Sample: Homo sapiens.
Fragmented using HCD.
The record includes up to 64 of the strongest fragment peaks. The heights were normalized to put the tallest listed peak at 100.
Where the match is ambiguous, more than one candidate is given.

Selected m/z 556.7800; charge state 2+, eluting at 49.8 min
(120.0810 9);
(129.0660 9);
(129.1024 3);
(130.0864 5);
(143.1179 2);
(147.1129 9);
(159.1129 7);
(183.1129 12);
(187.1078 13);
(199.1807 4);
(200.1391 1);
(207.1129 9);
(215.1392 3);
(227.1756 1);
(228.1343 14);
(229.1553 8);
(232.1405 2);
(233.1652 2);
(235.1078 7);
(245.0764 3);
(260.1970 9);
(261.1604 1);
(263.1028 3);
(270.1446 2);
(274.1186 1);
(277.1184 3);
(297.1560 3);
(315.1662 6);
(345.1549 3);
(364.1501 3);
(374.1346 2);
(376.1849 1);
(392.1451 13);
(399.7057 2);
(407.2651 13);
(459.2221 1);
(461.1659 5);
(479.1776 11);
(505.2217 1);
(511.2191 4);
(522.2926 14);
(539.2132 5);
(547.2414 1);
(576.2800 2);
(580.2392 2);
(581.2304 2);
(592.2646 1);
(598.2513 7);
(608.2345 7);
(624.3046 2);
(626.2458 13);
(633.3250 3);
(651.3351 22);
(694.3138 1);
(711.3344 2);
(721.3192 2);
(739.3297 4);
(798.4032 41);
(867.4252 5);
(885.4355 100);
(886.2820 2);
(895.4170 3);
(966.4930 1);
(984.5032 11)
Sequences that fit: {"GAVSFEDFIK": "high"}
Calculated monoisotopic mass: 1111.5550 Da
Precursor error: -8.6 ppm
Explained intensity: 78%
Source protein: Kv channel-interacting protein 4 (KCNIP4, Q6PIL6)
Residues: 138-147
Taxon: Homo sapiens
Stretches of unproven order: G1-A2
Peak labels:
120.0810 → imm F
129.0660 → b2+
129.1024 → y1-H2O+
130.0864 → y1-NH3+
147.1129 → y1+
159.1129 → internal-VS-CO
187.1078 → internal-VS
200.1391 → a3+
207.1129 → internal-SF-CO
228.1343 → b3+
233.1652 → internal-FI-CO
235.1078 → internal-SF
245.0764 → internal-ED
260.1970 → y2+
261.1604 → internal-FI
263.1028 → internal-DF
277.1184 → internal-FE
297.1560 → b4-H2O+
315.1662 → b4+
364.1501 → internal-SFE
374.1346 → internal-FED-H2O
376.1849 → internal-DFI
392.1451 → internal-FED
399.7057 → y6++
407.2651 → y3+
479.1776 → internal-SFED
522.2926 → y4+
539.2132 → internal-FEDF
633.3250 → y5-H2O+
651.3351 → y5+
798.4032 → y6+
867.4252 → y7-H2O+
885.4355 → y7+
966.4930 → y8-H2O+
984.5032 → y8+